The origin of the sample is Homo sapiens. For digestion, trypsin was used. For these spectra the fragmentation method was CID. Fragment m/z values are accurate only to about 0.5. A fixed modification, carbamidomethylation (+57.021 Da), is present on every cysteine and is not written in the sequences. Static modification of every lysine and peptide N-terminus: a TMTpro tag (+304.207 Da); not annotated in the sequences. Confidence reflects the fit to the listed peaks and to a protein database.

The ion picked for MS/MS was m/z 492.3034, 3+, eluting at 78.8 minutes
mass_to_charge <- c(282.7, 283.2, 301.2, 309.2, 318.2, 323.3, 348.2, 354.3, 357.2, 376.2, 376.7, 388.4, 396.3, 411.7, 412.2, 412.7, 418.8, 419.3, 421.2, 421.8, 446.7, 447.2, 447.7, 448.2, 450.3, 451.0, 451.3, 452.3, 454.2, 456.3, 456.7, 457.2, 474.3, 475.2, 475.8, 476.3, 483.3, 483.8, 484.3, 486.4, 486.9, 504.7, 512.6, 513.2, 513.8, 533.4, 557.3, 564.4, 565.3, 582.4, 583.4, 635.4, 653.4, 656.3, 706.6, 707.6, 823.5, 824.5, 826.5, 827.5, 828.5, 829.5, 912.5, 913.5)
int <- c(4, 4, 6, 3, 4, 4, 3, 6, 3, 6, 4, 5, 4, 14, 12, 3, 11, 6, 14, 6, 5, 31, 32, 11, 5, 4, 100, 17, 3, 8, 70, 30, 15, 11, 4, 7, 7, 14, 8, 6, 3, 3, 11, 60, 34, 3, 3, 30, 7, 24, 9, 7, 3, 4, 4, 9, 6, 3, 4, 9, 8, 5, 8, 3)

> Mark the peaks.
451.3 (y1); 564.4 (y2); 456.7 (b5^2); 513.2 (b6^2); 447.2 (y5^2 or b5-H2O^2)

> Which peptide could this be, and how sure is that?
FMLTNLK [85%]; alternatively anything else [15%]

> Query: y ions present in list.
y1 and y2.

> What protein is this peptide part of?
Beclin-1 (BECN1, Q14457), residues 431 to 437.

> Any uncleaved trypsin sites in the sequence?
Missed cleavages: none.

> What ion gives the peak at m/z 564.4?
That's y2 at m/z 564.4, in other words the last 2 residues (LK), charge 1+.